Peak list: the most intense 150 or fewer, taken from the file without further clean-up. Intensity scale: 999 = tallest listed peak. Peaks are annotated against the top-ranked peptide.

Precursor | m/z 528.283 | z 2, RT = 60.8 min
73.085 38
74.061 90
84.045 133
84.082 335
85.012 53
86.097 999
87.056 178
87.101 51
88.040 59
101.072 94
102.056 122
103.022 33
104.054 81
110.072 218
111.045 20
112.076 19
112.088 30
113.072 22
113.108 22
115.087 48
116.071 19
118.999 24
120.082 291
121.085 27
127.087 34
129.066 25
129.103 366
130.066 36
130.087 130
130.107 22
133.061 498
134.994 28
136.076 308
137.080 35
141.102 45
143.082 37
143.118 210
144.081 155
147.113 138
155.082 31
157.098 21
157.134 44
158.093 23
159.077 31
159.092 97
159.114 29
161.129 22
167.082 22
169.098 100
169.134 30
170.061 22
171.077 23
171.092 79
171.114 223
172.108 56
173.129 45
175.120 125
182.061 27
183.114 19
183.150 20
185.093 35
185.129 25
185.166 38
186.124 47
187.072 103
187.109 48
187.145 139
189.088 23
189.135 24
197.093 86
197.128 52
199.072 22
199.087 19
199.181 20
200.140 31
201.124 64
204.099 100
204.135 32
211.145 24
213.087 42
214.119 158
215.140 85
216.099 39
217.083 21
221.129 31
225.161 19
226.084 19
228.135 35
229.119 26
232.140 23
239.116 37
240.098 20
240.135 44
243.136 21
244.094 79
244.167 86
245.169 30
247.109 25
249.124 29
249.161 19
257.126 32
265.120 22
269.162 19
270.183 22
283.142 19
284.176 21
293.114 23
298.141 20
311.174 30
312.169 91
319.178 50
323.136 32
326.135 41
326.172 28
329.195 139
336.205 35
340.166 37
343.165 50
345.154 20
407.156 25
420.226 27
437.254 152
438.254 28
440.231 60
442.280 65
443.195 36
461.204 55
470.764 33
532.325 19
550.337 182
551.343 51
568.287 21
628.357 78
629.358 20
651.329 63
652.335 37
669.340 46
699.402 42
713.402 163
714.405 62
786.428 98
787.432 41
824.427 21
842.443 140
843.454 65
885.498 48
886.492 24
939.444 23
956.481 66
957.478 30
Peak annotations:
| m/z | ion |
|---|---|
| 74.06 | T immonium |
| 84.05 | E-H2O immonium |
| 86.10 | L/I immonium |
| 87.06 | N immonium |
| 87.10 | L/I immonium 13C |
| 102.06 | E immonium |
| 120.08 | F immonium |
| 121.09 | F immonium 13C |
| 136.08 | Y immonium |
| 137.08 | Y immonium 13C |
| 172.11 | y1-NH3 |
| 186.12 | a2 |
| 189.14 | y1 |
| 197.09 | b2-NH3 |
| 214.12 | b2 |
| 319.18 | y2-NH3 |
| 326.14 | b3-NH3 |
| 336.21 | y2 |
| 343.17 | b3 |
| 407.16 | internal NEY |
| 420.23 | y3-NH3 |
| 437.25 | y3 |
| 438.25 | y3 13C |
| 532.33 | y4-H2O |
| 550.34 | y4 |
| 551.34 | y4 13C |
| 713.40 | y5 |
| 714.41 | y5 13C |
| 824.43 | y6-H2O |
| 842.44 | y6 |
| 843.45 | y6 13C |
| 956.48 | y7 |
| 957.48 | y7 13C |
Putative IDs:
* VNEYLTFR[Methyl] | high
PTMs: methylation on R8
Theoretical neutral mass: 1054.5447 Da
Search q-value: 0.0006
Organism: Kuenenia stuttgartiensis
Precursor neutral mass: 1054.551 Da
Residues whose order the peaks leave open: none

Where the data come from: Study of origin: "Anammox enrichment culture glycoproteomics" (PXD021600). Organisms in this study: Candidatus Kuenenia stuttgartensis and Candidatus Brocadia sapporoensis. Experimental condition: material: enrichment culture biomass. Digestion of the proteins employed trypsin. Peptides were fragmented with HCD and the spectra were recorded on Q Exactive.